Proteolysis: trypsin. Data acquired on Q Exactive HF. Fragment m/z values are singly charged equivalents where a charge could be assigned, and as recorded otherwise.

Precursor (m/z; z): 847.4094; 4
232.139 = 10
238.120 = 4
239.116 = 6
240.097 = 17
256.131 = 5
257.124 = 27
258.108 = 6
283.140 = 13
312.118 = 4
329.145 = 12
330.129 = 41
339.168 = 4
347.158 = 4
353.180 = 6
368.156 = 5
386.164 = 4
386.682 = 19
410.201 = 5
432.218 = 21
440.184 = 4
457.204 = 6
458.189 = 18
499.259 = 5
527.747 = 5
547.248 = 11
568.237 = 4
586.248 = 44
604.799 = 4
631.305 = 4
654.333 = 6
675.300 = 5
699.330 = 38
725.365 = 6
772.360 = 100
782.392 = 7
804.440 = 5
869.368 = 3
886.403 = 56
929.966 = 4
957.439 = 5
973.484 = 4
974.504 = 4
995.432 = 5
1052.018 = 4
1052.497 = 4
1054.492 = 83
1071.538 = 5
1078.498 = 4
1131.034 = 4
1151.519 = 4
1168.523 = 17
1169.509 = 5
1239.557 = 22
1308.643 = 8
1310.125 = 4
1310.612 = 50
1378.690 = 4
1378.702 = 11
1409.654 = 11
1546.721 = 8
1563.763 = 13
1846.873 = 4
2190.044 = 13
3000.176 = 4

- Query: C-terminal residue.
  Arginine, symbol R.

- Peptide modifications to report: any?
  Yes. The peptide carries the following: acetylation on the N-terminus.

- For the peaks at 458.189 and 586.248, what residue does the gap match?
  Observed 128.059, residue mass 128.059, matched to glutamine (Q).

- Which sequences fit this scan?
  [Acetyl]-SAEQQIAPGTTASSASPITHVAANPANPQDAEGR (firm)

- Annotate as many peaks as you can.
  772.360 [y7], 1054.492 [y10], 886.403 [y8], 1310.612 [y13], 586.248 [b5], 330.129 [b3], 699.330 [b6], 257.124 [int QQ], 1239.557 [y12], 432.218 [y4], 386.682 [y7(2+)], 458.189 [b4], 240.097 [int EQ-18], 1168.523 [y11], 2190.044 [y22], 283.140 [int ANP], 329.145 [y6-18(2+)], 547.248 [y5], 1409.654 [y14], 232.139 [y2], 1546.721 [y15], 457.204 [int AEQQ], 258.108 [int EQ], 957.439 [y9], 256.131 [int PGT], 527.747 [y10(2+)], 368.156 [int EQQ-18], 675.300 [y6], 440.184 [b4-18], 238.120 [int PGT-18], 568.237 [b5-18], 1131.034 [y23(2+)], 347.158 [int TASS], 1052.018 [y21(2+)], 312.118 [b3-18], 386.164 [int EQQ], 1151.519 [y11-17], 869.368 [y8-17]

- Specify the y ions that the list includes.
  y2, y4, y5, y6, y7, y8, y9, y10, y11, y12, y13, y14, y15, y21, y22 and y23.

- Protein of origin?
  adenine phosphoribosyltransferase (BJF96_g675, A0A2J8E926), residues 2 to 35 (other genes whose proteins hold it: 1).

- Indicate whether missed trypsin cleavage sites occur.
  Missed cleavages: none.

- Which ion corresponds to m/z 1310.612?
  m/z 1310.612 is identified as y13, representing the last 13 residues (AANPANPQDAEGR), charge 1+.